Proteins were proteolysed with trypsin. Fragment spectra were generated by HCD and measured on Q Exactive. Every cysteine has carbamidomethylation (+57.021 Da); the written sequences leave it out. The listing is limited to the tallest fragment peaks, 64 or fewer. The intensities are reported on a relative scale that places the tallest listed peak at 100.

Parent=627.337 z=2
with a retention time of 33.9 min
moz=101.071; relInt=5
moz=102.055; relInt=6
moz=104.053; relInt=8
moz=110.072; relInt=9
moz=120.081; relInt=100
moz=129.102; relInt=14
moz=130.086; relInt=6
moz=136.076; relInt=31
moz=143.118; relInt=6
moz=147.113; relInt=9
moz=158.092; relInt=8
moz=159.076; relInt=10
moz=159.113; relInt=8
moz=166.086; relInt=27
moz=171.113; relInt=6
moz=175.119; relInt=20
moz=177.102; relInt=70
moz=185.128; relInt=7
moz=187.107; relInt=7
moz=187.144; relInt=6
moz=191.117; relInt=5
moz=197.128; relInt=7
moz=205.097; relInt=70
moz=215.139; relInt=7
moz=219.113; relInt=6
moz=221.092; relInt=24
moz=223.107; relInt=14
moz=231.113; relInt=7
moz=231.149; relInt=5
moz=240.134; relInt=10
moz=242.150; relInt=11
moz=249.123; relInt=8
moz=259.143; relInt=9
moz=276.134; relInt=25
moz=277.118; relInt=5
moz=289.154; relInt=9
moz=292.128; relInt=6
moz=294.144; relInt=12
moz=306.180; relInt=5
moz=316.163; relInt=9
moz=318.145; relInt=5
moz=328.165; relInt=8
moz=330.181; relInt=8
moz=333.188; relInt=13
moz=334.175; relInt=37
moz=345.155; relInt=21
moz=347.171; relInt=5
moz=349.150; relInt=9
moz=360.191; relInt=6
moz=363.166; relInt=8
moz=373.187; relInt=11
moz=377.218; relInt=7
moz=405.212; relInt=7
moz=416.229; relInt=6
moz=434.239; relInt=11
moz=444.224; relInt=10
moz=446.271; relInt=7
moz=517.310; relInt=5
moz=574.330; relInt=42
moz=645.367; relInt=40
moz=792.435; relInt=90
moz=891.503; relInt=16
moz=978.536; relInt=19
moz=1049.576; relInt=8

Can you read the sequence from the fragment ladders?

Neutral precursor mass: 1252.659 Da, from m/z 627.337 at charge 2+.

Stepping through the y ions from the C-terminus, beginning from water plus a proton (19.018):
y1 175.119: +156.101 = R
y3 333.188: +158.069 = maybe A + S, or G + T; order not shown
y4 446.271: +113.083 = L/I
y5 517.310: +71.039 = A
y6 574.330: +57.020 = G
y7 645.367: +71.037 = A
y8 792.435: +147.068 = F
y9 891.503: +99.068 = V
y10 978.536: +87.033 = S
y11 1049.576: +71.040 = A
Going from the last y ion to the whole peptide (MH+): 204.09 = maybe F + G; order not shown

b ladder (N-terminus first), start = proton (1.007):
b2 205.097: +204.090 = maybe F + G; order not shown
b3 276.134: +71.037 = A
b4 363.166: +87.032 = S

Putting the steps together: (204.090 Da)ASVFAGAL(158.069 Da)R. This is not a full sequence. Leu and Ile weigh the same, so both are written L.

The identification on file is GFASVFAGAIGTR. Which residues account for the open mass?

204.090 = GF (calculated 204.090)
158.069 = GT (calculated 158.069)
Its calculated mass is 1252.656 Da, and the precursor gives 1252.659.

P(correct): 99%
Peak identities:
- 120.081: F immonium
- 143.118: int IG-CO
- 158.092: y1-NH3
- 159.076: int AS
- 159.113: int SV-CO
- 171.113: int IG
- 175.119: y1
- 177.102: a2
- 185.128: int AI
- 187.107: int SV
- 191.117: int FA-CO
- 205.097: b2
- 219.113: int FA
- 242.150: int GAI
- 259.143: y2-NH3
- 276.134: b3
- 316.163: y3-NH3
- 333.188: y3
- 334.175: int SVF
- 345.155: b4-H2O
- 347.171: int FAGA
- 363.166: b4
- 405.212: int FASV
- 444.224: b5-H2O
- 446.271: y4
- 517.310: y5
- 574.330: y6
- 645.367: y7
- 792.435: y8
- 891.503: y9
- 978.536: y10
- 1049.576: y11